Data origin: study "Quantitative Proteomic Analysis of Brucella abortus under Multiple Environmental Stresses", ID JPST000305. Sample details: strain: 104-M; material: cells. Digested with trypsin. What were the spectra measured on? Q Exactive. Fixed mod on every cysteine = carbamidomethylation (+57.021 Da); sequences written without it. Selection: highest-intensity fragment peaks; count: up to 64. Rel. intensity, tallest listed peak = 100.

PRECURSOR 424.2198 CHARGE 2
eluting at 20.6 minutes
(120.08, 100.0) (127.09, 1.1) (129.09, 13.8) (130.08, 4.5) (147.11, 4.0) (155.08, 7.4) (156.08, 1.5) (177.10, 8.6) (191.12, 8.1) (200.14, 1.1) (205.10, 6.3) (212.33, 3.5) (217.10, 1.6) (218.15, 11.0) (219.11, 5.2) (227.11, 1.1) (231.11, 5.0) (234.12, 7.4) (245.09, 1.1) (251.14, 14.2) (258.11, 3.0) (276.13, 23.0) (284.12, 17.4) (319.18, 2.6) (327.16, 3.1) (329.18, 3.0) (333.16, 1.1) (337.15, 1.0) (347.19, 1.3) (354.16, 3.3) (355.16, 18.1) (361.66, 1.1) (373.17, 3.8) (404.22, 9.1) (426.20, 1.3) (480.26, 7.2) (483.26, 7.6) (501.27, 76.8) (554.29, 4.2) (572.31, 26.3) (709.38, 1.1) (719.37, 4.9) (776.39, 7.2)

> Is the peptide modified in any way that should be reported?
None.

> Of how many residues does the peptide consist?
9 residues.

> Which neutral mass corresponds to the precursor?
In daltons, 846.425, from (m/z − 1.00728) × 2.

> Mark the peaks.
120.08,immonium F
127.09,internal-PG-CO
147.11,y1
155.08,internal-PG
177.10,internal-GF-CO
191.12,internal-FA-CO
200.14,y2-H2O
205.10,internal-GF
218.15,y2
219.11,internal-FA
251.14,y5++
258.11,internal-GEA
276.13,b3
329.18,y3-H2O
355.16,internal-APGE
404.22,y4
483.26,y5-H2O
501.27,y5
554.29,y6-H2O
572.31,y6
719.37,y7
776.39,y8

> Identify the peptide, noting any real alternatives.
1) AGFAPGEAK, probability 99%

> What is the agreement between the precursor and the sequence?
That is an error of +1.7 ppm, since the calculated m/z is 424.2191.